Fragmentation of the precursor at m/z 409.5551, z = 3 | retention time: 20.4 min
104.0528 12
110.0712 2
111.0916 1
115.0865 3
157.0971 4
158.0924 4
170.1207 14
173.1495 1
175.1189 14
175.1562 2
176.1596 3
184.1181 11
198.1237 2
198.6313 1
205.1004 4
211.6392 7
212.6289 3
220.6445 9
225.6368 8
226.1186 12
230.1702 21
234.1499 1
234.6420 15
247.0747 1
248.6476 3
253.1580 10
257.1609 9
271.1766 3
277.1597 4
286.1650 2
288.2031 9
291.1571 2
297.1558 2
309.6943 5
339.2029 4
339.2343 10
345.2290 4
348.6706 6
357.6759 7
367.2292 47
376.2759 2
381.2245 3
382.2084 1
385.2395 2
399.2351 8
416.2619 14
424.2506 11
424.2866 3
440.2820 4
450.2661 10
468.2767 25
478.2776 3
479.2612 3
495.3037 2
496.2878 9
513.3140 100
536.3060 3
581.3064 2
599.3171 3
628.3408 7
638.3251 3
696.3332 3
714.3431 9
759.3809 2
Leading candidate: [TMT6plex]-HTMDPQLR - almost certain, 99%
PTMs: a TMT 6/10/11-plex tag on the N-terminus | Chemical formula: C49[13C]4H88N15[15N]O15S | Calculated mass: 1225.6440 Da | Precursor error: -0.5 ppm | Share of listed intensity explained: 78% | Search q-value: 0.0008 | Protein: Fatty acid synthase (FASN, A0ABI7YDG3) | Residues: 226-233 | Neutral mass: 1225.643 Da | Specificity: one end was not made by the enzyme
Assigned peaks:
104.0528 12 immonium M
110.0712 2 immonium H
111.0916 1 n/a
115.0865 3 n/a
157.0971 4 n/a
158.0924 4 y1-17
170.1207 14 n/a
173.1495 1 n/a
175.1189 14 y1
175.1562 2 n/a
176.1596 3 n/a
184.1181 11 b1^2+
198.1237 2 PQ-28 internal
198.6313 1 n/a
205.1004 4 n/a
211.6392 7 n/a
212.6289 3 n/a
220.6445 9 n/a
225.6368 8 b2-18^2+
226.1186 12 PQ internal
230.1702 21 cleaved tag
234.1499 1 n/a
234.6420 15 b2^2+
247.0747 1 MD internal
248.6476 3 y4-17^2+
253.1580 10 n/a
257.1609 9 y4^2+
271.1766 3 y2-17
277.1597 4 n/a
286.1650 2 n/a
288.2031 9 y2
291.1571 2 b3-18^2+
297.1558 2 n/a
309.6943 5 n/a
339.2029 4 PQL internal
339.2343 10 a1
345.2290 4 n/a
348.6706 6 b4-18^2+
357.6759 7 b4^2+
367.2292 47 b1
376.2759 2 n/a
381.2245 3 n/a
382.2084 1 n/a
385.2395 2 n/a
399.2351 8 y3-17
416.2619 14 y3
424.2506 11 n/a
424.2866 3 n/a
440.2820 4 a2
450.2661 10 b2-18
468.2767 25 b2
478.2776 3 n/a
479.2612 3 n/a
495.3037 2 y4-18
496.2878 9 y4-17
513.3140 100 y4
536.3060 3 n/a
581.3064 2 b3-18
599.3171 3 b3
628.3408 7 y5
638.3251 3 n/a
696.3332 3 b4-18
714.3431 9 b4
759.3809 2 y6

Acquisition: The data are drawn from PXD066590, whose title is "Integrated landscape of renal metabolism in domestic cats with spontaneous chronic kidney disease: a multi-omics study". The sample derives from Felis catus. The study profiles metabolic reprogramming in the kidneys of domestic cats with spontaneous chronic kidney disease, comparing healthy controls, early-stage (IRIS 1/2) and late-stage (IRIS 3/4) CKD. Renal cortex and medulla proteomes were measured with TMT 6-plex multiplexing, with pooled reference channels in every set, alongside serum metabolomics and tissue RNA-seq. Sample details: material: kidney medulla. Protease: trypsin. Spectra from Orbitrap Fusion Lumos.